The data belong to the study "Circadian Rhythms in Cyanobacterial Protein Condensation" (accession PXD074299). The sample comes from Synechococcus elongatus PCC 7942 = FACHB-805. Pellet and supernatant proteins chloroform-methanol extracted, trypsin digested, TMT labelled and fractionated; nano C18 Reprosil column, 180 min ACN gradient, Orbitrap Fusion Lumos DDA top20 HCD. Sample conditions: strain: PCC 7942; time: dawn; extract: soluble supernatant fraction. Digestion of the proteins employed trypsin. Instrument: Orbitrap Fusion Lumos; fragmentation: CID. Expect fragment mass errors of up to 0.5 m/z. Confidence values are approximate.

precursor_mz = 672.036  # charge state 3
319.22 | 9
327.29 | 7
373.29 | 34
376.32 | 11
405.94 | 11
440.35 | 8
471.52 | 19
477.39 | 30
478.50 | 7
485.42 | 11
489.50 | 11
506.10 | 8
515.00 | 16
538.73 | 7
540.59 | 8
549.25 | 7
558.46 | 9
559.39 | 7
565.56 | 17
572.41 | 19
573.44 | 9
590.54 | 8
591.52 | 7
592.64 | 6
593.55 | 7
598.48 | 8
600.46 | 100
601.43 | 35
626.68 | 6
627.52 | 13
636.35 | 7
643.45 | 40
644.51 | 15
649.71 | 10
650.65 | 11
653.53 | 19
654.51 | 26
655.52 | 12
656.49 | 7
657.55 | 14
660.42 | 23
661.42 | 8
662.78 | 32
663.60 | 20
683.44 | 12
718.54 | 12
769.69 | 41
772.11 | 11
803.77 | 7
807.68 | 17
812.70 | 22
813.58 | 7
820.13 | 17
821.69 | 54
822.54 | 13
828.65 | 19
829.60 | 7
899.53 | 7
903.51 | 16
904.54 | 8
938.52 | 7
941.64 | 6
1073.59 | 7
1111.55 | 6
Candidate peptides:
* [TMT6plex]-LAALTEISSSE[Dehydrated]QTVPTR	very low
* [TMT6plex]-LAALTEISSS[Dehydrated]EQTVPTR	very low
* [TMT6plex]-LAALTEISS[Dehydrated]SEQTVPTR	very low
Fragment ions (top candidate): 373.29 [y(3)]; 899.53 [y(8)]; 1073.59 [y(10)]; 485.42 [b(3)]; 598.48 [b(4)]; 828.65 [b(6)]; 941.64 [b(7)]; 515.00 [b(8)^2]; 558.46 [b(9)^2]; 657.55 [b(11)^2]; 772.11 [b(13)^2]; 821.69 [b(14)^2]; 683.44 [y(6)-H2O]; 506.10 [b(8)-H2O^2]; 812.70 [y(7) or b(14)-H2O^2]; 829.60 [b(6) iso1]